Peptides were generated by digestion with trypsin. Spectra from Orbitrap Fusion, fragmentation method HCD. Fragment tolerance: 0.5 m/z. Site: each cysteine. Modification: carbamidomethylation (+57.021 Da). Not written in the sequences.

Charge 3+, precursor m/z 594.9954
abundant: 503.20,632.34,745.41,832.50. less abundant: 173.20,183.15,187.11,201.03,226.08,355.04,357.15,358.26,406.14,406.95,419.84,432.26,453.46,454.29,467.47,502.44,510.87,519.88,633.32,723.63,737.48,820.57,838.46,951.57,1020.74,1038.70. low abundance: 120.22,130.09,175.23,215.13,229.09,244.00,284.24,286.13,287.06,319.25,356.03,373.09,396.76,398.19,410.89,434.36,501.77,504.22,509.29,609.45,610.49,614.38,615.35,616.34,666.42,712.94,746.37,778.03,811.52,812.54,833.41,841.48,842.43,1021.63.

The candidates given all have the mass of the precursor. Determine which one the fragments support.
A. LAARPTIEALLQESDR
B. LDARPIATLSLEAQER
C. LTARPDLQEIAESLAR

It is B, LDARPIATLSLEAQER.

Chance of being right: 99%
Peaks accounted for: 175.23 (y1), 432.26 (y3), 503.20 (y4), 632.34 (y5), 745.41 (y6), 832.50 (y7), 616.34 (y11++), 778.03 (y14++), 229.09 (b2), 666.42 (b6), 737.48 (b7), 838.46 (b8), 419.84 (b8++), 951.57 (b9), 1038.70 (b10), 519.88 (b10++), 410.89 (b8-H2O++), 467.47 (b9-H2O++), 510.87 (b10-H2O++), 504.22 (y4 M+1), 633.32 (y5 M+1), 746.37 (y6 M+1), 833.41 (y7 M+1)